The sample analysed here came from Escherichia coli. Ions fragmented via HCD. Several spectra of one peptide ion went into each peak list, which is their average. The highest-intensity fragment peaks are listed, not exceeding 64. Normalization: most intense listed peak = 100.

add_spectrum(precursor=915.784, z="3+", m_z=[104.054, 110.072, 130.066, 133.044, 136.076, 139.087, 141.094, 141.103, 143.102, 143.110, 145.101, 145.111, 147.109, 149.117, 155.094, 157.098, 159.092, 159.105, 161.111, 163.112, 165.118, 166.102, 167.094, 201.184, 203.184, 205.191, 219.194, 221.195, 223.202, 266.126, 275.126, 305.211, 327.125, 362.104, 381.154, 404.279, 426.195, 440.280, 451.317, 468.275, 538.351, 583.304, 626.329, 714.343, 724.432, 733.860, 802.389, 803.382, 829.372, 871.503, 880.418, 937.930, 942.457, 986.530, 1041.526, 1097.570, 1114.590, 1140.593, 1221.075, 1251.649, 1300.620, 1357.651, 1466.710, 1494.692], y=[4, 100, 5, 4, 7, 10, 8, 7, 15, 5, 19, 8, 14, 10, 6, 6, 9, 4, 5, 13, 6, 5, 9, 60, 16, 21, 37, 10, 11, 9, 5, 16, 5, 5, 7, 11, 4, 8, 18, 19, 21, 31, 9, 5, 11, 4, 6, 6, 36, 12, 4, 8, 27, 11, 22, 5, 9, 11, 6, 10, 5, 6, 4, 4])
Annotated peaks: 451.317 -> y1 | 538.351 -> y2 | 724.432 -> y3 | 871.503 -> y4 | 986.530 -> y5 | 1114.590 -> y6 | 1251.649 -> y7 | 626.329 -> y7(2+) | 803.382 -> y10(2+) | 468.275 -> b1 | 583.304 -> b2 | 714.343 -> b3 | 829.372 -> b4 | 942.457 -> b5 | 1041.526 -> b6 | 1140.593 -> b7 | 1300.620 -> b8 | 1357.651 -> b9 | 1494.692 -> b10 | 880.418 -> b12(2+) | 937.930 -> b13(2+) | 1097.570 -> y6-NH3 | 440.280 -> a1 | 1466.710 -> a10 | 266.126 -> internal HQ | 275.126 -> internal HH | 362.104 -> internal DMD | 381.154 -> internal HQD | 104.054 -> imm. M | 110.072 -> imm. H | 133.044 -> imm. C(cam) | 136.076 -> imm. Y | 159.092 -> imm. W | 305.211 -> intact tag
Assignment: [iTRAQ8plex]-YDMDLVVC[Carbamidomethyl]GHHQDFWSK[iTRAQ8plex]
Reliability: almost certain, 99%
Modifications: an iTRAQ 8-plex tag on the N-terminus, carbamidomethylation on C8 and an iTRAQ 8-plex tag on K17 | Calculated mass: 2744.3301 Da | Intensity explained: 57% | Backbone bonds with an ion: 16 of 16 | Protein: Universal stress protein A (uspA, P0AED0) | Position in protein: 102-118 | Order taken from the database: none